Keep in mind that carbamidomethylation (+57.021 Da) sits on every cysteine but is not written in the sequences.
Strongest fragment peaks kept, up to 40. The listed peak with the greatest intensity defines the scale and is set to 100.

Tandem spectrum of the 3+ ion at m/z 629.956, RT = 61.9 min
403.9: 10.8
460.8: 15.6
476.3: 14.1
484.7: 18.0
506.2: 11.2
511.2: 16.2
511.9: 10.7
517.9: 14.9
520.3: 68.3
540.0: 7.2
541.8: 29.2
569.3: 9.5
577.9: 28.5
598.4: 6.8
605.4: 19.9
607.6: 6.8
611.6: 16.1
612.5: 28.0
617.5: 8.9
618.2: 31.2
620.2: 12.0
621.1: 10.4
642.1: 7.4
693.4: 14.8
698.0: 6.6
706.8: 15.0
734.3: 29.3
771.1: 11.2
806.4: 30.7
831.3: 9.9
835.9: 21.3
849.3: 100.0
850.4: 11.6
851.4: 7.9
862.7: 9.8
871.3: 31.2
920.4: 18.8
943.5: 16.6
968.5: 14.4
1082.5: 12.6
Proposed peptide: EHVPDDINLDEEEEAK(+6.02) (0.65)
Fragment annotation:
- b7²⁺, 403.9
- b8²⁺, 460.8
- y8²⁺, 484.7
- y9²⁺, 541.8
- y10²⁺, 598.4
- b6, 693.4
- b7, 806.4
- b8, 920.4
- y8, 968.5
- y9, 1082.5

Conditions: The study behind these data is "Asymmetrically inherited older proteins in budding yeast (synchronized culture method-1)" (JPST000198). Origin (species): Saccharomyces cerevisiae. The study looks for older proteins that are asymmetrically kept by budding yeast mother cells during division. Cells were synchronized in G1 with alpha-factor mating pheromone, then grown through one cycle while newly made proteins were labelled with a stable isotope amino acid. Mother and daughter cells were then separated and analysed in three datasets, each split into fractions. Conditions of this sample: material: daughter cells; treatment: alpha-factor synchronization; time: one cell cycle after G1 release; fraction: fraction 1. Proteolysis was carried out with trypsin. Acquisition instrument: LTQ Orbitrap. Fragment m/z values are accurate only to about 0.5.